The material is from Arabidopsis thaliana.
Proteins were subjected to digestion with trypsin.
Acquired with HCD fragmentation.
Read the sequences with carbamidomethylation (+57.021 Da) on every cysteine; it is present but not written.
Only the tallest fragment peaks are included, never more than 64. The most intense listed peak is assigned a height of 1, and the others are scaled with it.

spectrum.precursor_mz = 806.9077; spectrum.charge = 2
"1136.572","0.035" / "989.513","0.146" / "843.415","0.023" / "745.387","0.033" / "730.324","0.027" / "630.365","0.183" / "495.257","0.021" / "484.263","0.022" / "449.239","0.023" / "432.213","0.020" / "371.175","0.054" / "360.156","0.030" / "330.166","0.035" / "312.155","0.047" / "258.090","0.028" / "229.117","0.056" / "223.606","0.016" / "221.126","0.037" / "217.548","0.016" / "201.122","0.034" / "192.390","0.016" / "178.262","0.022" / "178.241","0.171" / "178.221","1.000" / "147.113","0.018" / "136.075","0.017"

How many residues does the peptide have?
The peptide has 13 residues.

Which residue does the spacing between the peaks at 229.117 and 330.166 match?
The peaks are 101.049 apart, matching threonine (T) with residue mass 101.048.

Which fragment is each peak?
* 147.113 = y1
* 201.122 = a2
* 229.117 = b2
* 312.155 = b3-18
* 330.166 = b3
* 360.156 = int. PFD
* 371.175 = int. PCL
* 495.257 = y8^2
* 630.365 = y5
* 730.324 = int. PFDPCL
* 745.387 = y6
* 989.513 = y8
* 1136.572 = y9

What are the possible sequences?
LDTFFPFDPCLLK
Chance of being right: 0.99

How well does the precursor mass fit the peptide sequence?
With a calculated m/z of 806.9076, the error comes to +0.1 ppm.

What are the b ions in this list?
b2 and b3.